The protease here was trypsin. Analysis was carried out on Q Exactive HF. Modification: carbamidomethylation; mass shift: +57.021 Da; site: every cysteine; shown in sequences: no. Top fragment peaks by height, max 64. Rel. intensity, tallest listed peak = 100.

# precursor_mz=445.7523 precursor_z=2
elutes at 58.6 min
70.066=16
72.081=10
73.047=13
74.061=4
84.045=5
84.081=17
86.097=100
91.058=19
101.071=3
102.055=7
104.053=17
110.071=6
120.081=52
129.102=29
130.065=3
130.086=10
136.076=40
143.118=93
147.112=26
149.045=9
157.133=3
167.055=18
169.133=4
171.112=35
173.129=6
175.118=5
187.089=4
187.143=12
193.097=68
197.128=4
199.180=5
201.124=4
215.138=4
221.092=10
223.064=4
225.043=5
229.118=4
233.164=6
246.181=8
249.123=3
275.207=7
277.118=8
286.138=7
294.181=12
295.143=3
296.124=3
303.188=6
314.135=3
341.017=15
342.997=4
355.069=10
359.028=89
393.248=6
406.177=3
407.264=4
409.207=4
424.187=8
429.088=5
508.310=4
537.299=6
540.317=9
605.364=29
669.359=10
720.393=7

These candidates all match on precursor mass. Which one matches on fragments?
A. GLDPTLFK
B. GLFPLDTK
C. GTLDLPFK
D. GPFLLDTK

The peptide is GLDPTLFK (A). Match counts for b and y ions: 9 for A, 3 for B, 2 for C and 1 for D.

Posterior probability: 99%
Labelled peaks: 70.066 is imm. P, 74.061 is imm. T, 84.081 is imm. K-NH3, 86.097 is imm. L/I, 120.081 is imm. F, 129.102 is y(1)-H2O, 130.086 is y(1)-NH3, 143.118 is a(2), 147.112 is y(1), 171.112 is b(2), 187.143 is int. TL-CO, 197.128 is int. TL-H2O, 201.124 is int. LD-CO, 215.138 is int. TL, 229.118 is int. LD, 286.138 is b(3), 294.181 is y(2), 296.124 is int. DPT-H2O, 303.188 is y(5)^2, 314.135 is int. DPT, 407.264 is y(3), 508.310 is y(4), 605.364 is y(5), 720.393 is y(6)